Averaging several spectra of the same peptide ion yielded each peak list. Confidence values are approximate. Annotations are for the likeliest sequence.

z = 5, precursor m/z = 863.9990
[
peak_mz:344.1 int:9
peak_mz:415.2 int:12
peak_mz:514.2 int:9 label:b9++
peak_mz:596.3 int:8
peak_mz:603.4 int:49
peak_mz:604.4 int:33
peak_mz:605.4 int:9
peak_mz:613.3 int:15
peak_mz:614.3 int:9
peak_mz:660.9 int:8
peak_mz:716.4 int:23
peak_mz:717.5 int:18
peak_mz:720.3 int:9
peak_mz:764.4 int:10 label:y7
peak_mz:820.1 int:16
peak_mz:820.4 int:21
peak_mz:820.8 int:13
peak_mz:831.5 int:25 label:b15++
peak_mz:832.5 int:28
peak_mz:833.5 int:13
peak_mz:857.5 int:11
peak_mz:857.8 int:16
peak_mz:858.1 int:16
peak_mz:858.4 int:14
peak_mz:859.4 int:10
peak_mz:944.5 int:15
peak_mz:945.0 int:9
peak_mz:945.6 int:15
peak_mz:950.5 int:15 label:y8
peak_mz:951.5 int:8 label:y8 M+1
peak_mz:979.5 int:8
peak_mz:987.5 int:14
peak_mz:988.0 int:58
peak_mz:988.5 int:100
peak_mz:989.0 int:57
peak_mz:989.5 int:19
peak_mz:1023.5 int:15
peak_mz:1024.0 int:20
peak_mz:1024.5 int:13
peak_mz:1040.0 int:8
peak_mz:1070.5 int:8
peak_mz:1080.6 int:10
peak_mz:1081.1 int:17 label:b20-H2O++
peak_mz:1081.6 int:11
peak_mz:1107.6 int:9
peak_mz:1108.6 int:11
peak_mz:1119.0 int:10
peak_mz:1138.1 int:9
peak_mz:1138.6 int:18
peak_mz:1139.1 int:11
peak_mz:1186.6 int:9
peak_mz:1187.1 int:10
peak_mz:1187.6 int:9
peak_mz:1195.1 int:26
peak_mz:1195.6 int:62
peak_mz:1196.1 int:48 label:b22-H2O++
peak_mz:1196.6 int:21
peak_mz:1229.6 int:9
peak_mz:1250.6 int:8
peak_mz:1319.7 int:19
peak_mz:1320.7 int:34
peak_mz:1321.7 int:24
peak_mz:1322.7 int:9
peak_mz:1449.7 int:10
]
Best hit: NKHMNADTDYSIAEAAFNKGETAM(ox)TINGPWAWSNIDTSK
Assignment confidence: 50%
Lower-ranked matches: NKHM(ox)NADTDYSIAEAAFNKGETAMTINGPWAWSNIDTSK, probability 5%

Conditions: Sample species: Escherichia coli. Peptides were fragmented with HCD. Expect fragment mass errors of up to 0.5 m/z.